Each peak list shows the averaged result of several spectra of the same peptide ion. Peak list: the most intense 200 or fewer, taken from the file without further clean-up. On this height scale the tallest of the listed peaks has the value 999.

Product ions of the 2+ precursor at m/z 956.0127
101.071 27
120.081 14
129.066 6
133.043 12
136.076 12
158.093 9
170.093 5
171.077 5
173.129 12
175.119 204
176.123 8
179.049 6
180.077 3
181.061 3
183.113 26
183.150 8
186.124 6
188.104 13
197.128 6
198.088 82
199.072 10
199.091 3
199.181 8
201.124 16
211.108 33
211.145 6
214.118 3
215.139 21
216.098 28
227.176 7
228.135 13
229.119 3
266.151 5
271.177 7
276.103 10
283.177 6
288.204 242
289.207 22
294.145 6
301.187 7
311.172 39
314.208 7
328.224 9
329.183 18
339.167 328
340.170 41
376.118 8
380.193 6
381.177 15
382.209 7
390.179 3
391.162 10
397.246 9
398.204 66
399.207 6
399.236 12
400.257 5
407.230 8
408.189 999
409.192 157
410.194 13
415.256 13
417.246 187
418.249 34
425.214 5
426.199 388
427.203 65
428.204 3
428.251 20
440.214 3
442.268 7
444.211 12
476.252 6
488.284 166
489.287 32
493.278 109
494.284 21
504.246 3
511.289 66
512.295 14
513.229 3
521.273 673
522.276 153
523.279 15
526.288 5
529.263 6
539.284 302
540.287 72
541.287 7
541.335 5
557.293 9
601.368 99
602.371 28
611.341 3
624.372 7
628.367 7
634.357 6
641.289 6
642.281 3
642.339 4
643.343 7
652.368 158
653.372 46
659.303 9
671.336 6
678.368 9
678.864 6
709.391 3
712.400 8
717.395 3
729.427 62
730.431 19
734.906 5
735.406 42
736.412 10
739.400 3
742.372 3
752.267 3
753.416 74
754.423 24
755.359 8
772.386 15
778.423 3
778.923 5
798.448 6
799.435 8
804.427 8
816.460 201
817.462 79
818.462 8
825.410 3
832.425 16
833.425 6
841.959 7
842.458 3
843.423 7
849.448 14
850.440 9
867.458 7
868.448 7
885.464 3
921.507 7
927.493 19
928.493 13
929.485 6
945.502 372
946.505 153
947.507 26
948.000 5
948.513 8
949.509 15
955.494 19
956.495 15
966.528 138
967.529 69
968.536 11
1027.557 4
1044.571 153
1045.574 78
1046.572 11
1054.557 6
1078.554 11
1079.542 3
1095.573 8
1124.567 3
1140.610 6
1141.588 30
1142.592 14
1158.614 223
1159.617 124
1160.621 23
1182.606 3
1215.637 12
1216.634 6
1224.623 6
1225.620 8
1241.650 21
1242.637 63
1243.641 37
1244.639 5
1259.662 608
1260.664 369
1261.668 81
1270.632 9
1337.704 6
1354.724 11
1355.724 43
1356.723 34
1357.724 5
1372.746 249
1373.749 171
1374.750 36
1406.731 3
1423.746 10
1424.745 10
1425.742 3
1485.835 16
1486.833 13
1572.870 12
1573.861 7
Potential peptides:
1. Q(pyro)VQSLITNVESQLAEIR (confidence 99%)
Elemental formula: C82H139N23O29; Monoisotopic mass: 1910.0109 Da; Cleavages seen: 15 of 16
Annotated peaks:
101.071	imm. Q
158.093	y1-NH3
173.129	int SL-CO
175.119	y1
176.123	y1 iso1
183.113	a2
186.124	int NV-CO
188.104	int QS-CO
197.128	int IT-H2O
198.088	int QS-H2O
199.091	int QS-H2O iso1
199.181	int LI-CO
201.124	int SL
211.108	b2
214.118	int NV
215.139	int IT
216.098	int QS
227.176	int LI
228.135	int VQ
229.119	int VE
271.177	y2-NH3
288.204	y2
289.207	y2 iso1
311.172	a3
314.208	int SLI
328.224	int LIT
329.183	int QSL
339.167	b3
340.170	b3 iso1
398.204	a4
399.207	a4 iso1
399.236	y3-H2O
408.189	b4-H2O
409.192	b4-H2O iso1
410.194	b4-H2O iso2
415.256	int SLIT
417.246	y3
418.249	y3 iso1
426.199	b4
427.203	b4 iso1
428.204	b4 iso2
428.251	int VQSL
442.268	int QSLI
444.211	int TNVE
488.284	y4
489.287	y4 iso1
511.289	a5
512.295	a5 iso1
521.273	b5-H2O
522.276	b5-H2O iso1
523.279	b5-H2O iso2
539.284	b5
540.287	b5 iso1
541.287	b5 iso2
601.368	y5
602.371	y5 iso1
624.372	a6
634.357	b6-H2O
652.368	b6
653.372	b6 iso1
678.368	y12-NH3^2+
678.864	y12-NH3^2+ iso1
712.400	y6-NH3
729.427	y6
730.431	y6 iso1
734.906	y13-NH3^2+
735.406	b7-H2O
736.412	b7-H2O iso1
753.416	b7
754.423	b7 iso1
778.423	y14-NH3^2+
778.923	y14-NH3^2+ iso1
798.448	y7-H2O
799.435	y7-NH3
816.460	y7
817.462	y7 iso1
818.462	y7 iso2
841.959	y15-H2O^2+
842.458	y15-H2O^2+ iso1
849.448	b8-H2O
850.440	b8-NH3
867.458	b8
868.448	b8 iso1
927.493	y8-H2O
928.493	y8-H2O iso1
929.485	y8-H2O iso2
945.502	y8
946.505	y8 iso1
947.507	y8 iso2
948.513	y8 iso3
949.509	b9-NH3
966.528	b9
967.529	b9 iso1
968.536	b9 iso2
1044.571	y9
1045.574	y9 iso1
1046.572	y9 iso2
1095.573	b10
1140.610	y10-H2O
1141.588	y10-NH3
1142.592	y10-NH3 iso1
1158.614	y10
1159.617	y10 iso1
1160.621	y10 iso2
1182.606	b11
1241.650	y11-H2O
1242.637	y11-NH3
1243.641	y11-NH3 iso1
1244.639	y11-NH3 iso2
1259.662	y11
1260.664	y11 iso1
1261.668	y11 iso2
1354.724	y12-H2O
1355.724	y12-NH3
1356.723	y12-NH3 iso1
1357.724	y12-NH3 iso2
1372.746	y12
1373.749	y12 iso1
1374.750	y12 iso2
1406.731	b13-NH3
1423.746	b13
1424.745	b13 iso1
1425.742	b13 iso2
1485.835	y13
1486.833	y13 iso1
1572.870	y14
1573.861	y14 iso1

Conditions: Taxon: Homo sapiens. Precursor fragmentation: HCD.